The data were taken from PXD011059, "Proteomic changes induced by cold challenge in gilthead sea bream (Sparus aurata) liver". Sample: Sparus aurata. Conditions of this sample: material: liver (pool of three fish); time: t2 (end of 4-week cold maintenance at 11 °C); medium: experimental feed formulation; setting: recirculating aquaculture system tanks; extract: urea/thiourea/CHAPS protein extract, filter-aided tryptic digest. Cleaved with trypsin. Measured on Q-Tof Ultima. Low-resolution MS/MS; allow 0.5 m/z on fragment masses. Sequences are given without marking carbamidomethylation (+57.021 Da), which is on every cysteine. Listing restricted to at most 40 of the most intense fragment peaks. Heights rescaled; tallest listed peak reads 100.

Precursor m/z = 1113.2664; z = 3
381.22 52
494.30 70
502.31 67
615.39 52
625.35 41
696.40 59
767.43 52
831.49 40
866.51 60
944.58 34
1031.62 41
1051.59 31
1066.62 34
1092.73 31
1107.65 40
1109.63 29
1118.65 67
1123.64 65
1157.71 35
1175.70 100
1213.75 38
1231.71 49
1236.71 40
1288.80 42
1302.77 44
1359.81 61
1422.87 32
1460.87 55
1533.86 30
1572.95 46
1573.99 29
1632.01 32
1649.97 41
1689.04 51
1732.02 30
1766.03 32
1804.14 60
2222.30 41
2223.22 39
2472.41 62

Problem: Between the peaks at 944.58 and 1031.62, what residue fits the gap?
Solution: gap=87.04; residue=serine (S); residue mass=87.03

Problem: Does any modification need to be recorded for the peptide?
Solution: No modifications to list.

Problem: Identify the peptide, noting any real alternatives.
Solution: HGSVIMAAVGEAIGKIDDLTGALSSLSELHAFK
Confidence in the match: confident

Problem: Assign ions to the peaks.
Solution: 381.22 = b4, 494.30 = b5, 502.31 = y4, 615.39 = y5, 625.35 = b6, 696.40 = b7, 767.43 = b8, 831.49 = y7, 866.51 = b9, 944.58 = y8, 1031.62 = y9, 1051.59 = y20 2+, 1107.65 = prec-H2O 3+, 1118.65 = y10, 1123.64 = b12, 1213.75 = y11-H2O, 1231.71 = y11, 1236.71 = b13 or y24 2+, 1288.80 = b27-H2O 2+, 1302.77 = y12, 1359.81 = y13, 1422.87 = y28 2+, 1460.87 = y14, 1649.97 = b17, 1689.04 = y16, 2472.41 = y24

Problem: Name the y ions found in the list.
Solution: y4, y5, y7, y8, y9, y10, y11, y12, y13, y14, y16, y20, y24 and y28.

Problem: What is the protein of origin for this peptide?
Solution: Alpha-2 globin (Q19LH2), residues 60 to 92.